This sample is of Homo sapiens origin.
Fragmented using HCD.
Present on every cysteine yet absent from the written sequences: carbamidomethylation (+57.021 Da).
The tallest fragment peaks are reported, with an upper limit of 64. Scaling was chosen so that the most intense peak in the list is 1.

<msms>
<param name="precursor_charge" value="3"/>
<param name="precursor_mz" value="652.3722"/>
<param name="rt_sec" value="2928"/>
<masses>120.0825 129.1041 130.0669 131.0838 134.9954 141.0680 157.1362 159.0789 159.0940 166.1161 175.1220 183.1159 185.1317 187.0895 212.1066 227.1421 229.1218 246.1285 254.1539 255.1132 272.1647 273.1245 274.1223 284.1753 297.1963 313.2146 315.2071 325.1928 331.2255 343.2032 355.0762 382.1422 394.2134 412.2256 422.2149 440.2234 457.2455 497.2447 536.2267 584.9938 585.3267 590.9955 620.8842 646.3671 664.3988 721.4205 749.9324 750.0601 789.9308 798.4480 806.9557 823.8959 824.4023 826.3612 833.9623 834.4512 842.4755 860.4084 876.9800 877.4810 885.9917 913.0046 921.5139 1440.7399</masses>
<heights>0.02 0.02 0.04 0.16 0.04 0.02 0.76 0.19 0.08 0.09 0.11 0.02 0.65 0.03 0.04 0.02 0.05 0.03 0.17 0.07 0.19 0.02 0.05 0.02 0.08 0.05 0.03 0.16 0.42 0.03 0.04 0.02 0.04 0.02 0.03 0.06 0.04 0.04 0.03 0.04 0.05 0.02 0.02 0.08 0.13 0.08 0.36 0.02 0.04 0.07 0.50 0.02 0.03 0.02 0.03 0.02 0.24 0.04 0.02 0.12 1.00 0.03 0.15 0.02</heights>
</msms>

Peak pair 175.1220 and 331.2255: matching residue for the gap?
For a gap of 156.1035, the match is arginine (R), with residue mass 156.1011.

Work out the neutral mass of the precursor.
Result 1954.095 Da; calc: (m/z − 1.00728) × 3.

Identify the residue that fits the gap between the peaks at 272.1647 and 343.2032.
Measured gap 71.0385 versus residue mass 71.0371: a match to alanine (A).

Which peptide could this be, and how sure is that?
{"LASANGNSEVVKLLLDRR": "99%"}

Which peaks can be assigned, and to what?
  175.1220 y1 +R
  331.2255 y2 +R
  166.1161 y2++
  620.8842 y10++
  664.3988 y11++ +S
  721.4205 y12++ +N
  749.9324 y13++ +G
  806.9557 y14++ +N
  842.4755 y15++ +A
  885.9917 y16++ +S
  590.9955 y16+++
  921.5139 y17++ +A
  185.1317 b2 +LA
  272.1647 b3 +S
  343.2032 b4 +A
  457.2455 b5 +N
  798.4480 y14-NH3++
  833.9623 y15-NH3++
  876.9800 y16-H2O++
  877.4810 y16-NH3++
  913.0046 y17-NH3++
  254.1539 b3-H2O
  325.1928 b4-H2O
  497.2447 b6-NH3
  826.3612 b9-H2O
  157.1362 a2
  646.3671 parent-H2O+++